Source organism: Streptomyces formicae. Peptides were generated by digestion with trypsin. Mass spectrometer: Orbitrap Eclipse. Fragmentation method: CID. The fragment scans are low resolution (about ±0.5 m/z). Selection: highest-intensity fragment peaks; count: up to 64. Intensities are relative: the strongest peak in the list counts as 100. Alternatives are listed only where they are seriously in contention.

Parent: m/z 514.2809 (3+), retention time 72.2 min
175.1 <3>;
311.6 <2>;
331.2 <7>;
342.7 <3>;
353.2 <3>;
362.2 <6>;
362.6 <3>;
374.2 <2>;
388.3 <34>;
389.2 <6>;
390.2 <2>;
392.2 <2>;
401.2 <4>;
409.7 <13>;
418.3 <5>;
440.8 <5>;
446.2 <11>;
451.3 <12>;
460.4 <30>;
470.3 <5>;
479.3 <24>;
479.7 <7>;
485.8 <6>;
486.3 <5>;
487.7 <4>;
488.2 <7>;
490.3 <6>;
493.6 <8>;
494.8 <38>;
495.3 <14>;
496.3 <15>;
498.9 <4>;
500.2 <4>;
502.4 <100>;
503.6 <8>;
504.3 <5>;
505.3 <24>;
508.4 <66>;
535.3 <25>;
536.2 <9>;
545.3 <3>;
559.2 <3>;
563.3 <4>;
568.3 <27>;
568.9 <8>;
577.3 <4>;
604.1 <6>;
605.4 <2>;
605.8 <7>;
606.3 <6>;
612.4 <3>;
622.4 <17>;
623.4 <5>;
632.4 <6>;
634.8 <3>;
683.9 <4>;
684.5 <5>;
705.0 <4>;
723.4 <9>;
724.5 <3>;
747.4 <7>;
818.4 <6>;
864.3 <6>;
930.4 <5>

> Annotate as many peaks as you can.
  175.1 y1
  331.2 y3
  388.3 y4
  535.3 y5
  622.4 y6
  311.6 y6(2+)
  723.4 y7
  362.2 y7(2+)
  418.3 b1
  632.4 b3
  747.4 b4
  818.4 b5
  460.4 b6(2+)
  577.3 b8(2+)
  605.8 b9(2+)
  683.9 b11(2+)
  446.2 y9-18(2+)
  451.3 b6-18(2+)
  494.8 b7-18(2+)
  568.3 b8-18(2+)
  508.4 prec-18(3+)
  389.2 y4 M+1
  536.2 y5 M+1
  623.4 y6 M+1
  724.5 y7 M+1

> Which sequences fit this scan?
[+304.2071]-LVDDATSFGGVR
Confidence: 99%

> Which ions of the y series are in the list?
y1, y3, y4, y5, y6 and y7.

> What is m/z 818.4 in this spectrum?
That's b5 at m/z 818.4, in other words the first 5 residues (LVDDA), charge 1+.

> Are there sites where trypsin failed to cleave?
Missed sites: 0.